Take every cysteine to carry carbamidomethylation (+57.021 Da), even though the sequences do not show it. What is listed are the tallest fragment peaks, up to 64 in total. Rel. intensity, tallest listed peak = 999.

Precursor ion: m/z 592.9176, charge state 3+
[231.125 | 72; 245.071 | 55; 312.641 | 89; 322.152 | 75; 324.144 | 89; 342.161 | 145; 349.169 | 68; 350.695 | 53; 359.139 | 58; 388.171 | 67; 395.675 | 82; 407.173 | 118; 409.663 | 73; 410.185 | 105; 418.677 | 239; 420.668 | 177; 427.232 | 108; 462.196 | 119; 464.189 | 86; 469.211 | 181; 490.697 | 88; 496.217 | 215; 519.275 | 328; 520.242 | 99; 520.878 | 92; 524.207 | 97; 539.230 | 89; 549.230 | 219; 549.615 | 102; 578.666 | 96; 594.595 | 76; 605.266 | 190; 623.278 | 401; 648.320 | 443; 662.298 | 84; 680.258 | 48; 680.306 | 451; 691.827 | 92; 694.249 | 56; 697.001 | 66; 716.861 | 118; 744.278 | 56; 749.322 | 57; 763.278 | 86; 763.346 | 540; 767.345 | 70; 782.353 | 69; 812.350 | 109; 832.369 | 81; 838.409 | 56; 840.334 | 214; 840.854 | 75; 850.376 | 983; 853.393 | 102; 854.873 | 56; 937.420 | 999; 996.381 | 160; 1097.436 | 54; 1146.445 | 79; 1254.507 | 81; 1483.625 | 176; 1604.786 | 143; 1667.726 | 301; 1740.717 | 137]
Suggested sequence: SPHSDVGCSSDEDGTVK
Reliability: confident, 99%
Not ruled out: none found
PTMs: only the fixed ones | Theoretical neutral mass: 1775.7268 Da | Explained intensity: 59% | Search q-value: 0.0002 | From protein: Inactive tyrosine-protein kinase transmembrane receptor ROR1 (ROR1, Q01973) | Species: Homo sapiens | Precursor neutral mass: 1775.731 Da | Residues whose order the peaks leave open: S1-H3, S4-D5, D13-K17
Peak labels: 937.420: y9, 850.376: y8, 763.346: y7, 680.306: b7, 648.320: y6, 623.278: b6, 519.275: y5, 549.230: y10(2+), 496.217: a5, 840.334: b8, 605.266: b6-H2O, 469.211: y9(2+), 420.668: b8(2+), 996.381: b10-H2O, 524.207: b5, 464.189: b9(2+), 662.298: b7-H2O, 832.369: y8-H2O, 322.152: b3, 1097.436: y10

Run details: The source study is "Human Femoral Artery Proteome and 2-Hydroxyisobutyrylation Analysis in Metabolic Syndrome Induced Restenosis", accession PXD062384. The material is from Homo sapiens. Digestion: trypsin. The data come from timsTOF Pro. Note that fragments of known charge are reported as if singly charged.